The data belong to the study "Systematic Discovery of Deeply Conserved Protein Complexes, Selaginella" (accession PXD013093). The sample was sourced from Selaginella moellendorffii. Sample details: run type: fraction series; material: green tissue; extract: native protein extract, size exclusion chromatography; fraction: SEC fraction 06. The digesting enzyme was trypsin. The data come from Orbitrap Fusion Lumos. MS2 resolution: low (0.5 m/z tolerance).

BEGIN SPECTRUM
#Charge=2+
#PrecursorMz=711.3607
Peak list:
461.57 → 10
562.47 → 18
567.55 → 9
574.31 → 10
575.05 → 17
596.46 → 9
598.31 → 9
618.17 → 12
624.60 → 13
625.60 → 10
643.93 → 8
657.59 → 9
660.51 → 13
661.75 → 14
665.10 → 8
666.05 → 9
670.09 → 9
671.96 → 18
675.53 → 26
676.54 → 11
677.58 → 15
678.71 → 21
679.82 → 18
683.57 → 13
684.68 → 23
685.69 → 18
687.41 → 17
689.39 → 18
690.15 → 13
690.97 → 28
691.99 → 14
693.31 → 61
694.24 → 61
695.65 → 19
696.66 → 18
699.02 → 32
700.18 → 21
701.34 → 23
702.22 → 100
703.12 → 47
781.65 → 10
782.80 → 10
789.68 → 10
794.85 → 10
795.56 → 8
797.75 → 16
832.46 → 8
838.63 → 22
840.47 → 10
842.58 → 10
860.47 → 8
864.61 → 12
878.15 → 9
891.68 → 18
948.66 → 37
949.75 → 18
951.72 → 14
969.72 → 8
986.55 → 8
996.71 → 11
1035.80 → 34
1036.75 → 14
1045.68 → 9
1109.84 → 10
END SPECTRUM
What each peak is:
mz,ion
562.47,y5
675.53,y6 +I
891.68,y8 +SE
948.66,y9 +G
1035.80,y10 +S
575.05,y11++ +L
860.47,b9
702.22,precursor-H2O++
676.54,y6 M+1
949.75,y9 M+1
1036.75,y10 M+1
Candidates:
- DGTLSGSEITQSVK (high, 99%)
Molecular formula: C58H100N16O25 | Monoisotopic mass: 1420.7046 Da | Mass error: +1.6 ppm | Backbone bonds with an ion: 6 of 13 | Organism: Selaginella moellendorffii | Neutral mass: 1420.707 Da | Residues whose order the peaks leave open: D1-T3, S7-E8, T10-K14